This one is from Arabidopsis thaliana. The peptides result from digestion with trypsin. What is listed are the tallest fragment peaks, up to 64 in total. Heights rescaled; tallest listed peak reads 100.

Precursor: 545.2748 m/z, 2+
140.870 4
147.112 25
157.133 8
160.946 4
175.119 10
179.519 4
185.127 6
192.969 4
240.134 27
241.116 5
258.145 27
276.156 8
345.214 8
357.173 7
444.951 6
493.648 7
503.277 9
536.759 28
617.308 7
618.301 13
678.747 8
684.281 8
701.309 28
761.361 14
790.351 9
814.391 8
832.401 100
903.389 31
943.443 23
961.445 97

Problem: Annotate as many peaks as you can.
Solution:
y1 147.11
y2 276.16
y4 503.28
y6 761.36
y7 832.40
y8 961.45
b2 258.15
b6 701.31
b7 814.39
b8 943.44
b2-H2O 240.13
b2-NH3 241.12
b6-NH3 684.28
prec-NH3^2 536.76
internal-ENL 357.17

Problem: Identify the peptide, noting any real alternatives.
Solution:
#1 KEAEENLEK	secure, 99%

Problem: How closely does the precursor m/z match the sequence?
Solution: m/z (calc) = 545.2748; error = +0.1 ppm.